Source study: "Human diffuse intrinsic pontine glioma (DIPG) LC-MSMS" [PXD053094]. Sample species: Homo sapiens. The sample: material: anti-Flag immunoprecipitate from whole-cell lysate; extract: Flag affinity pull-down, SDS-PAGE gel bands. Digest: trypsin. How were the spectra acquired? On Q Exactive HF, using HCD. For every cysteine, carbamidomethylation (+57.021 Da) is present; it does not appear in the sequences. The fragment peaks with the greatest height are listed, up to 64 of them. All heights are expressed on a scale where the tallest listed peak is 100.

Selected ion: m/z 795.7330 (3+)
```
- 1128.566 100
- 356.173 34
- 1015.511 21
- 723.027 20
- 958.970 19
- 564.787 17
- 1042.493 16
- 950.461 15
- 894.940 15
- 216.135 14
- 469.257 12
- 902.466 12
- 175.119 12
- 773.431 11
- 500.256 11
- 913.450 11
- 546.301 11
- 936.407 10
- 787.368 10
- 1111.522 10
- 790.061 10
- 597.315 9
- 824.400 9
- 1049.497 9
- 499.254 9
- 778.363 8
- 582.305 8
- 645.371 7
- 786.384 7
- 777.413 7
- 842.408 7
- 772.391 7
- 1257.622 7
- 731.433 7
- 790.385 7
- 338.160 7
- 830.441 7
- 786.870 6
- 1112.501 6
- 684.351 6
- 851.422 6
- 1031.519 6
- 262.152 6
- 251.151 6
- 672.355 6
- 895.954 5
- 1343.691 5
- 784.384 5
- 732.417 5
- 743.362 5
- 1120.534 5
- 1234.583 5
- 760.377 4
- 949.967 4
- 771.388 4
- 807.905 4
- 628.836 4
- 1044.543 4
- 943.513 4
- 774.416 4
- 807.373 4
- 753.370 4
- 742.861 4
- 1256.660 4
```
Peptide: AFHLQSSAAESKPEEQVSGLNR
ID confidence: 0.99
Also possible: none
Formula: C101H161N31O36; Monoisotopic mass: 2384.1721 Da; Precursor mass error: +2.1 ppm; Matched intensity: 74%; Protein match: Synphilin-1 (SNCAIP, Q9Y6H5); Position in protein: 282-303; Organism: Homo sapiens
Ions assigned: 175.119 [y1]; 216.135 [internal SK]; 251.151 [internal HL]; 338.160 [b3-H2O]; 356.173 [b3]; 469.257 [b4]; 546.301 [y5]; 564.787 [y10^2]; 597.315 [b5]; 628.836 [y11^2]; 645.371 [y6]; 672.355 [y12^2]; 684.351 [b6]; 723.027 [y20^3]; 753.370 [b7-H2O]; 771.388 [b7]; 772.391 [y14^2]; 773.431 [y7]; 790.061 [precursor-NH3^3]; 807.905 [y15^2]; 824.400 [b8-H2O]; 842.408 [b8]; 851.422 [y16^2]; 894.940 [y17^2]; 902.466 [y8]; 913.450 [b9]; 949.967 [y18-H2O^2]; 950.461 [y18-NH3^2]; 958.970 [y18^2]; 1015.511 [y19^2]; 1031.519 [y9]; 1042.493 [b10]; 1111.522 [b11-H2O]; 1112.501 [b11-NH3]; 1128.566 [y10]; 1256.660 [y11]; 1257.622 [b12]; 1343.691 [y12]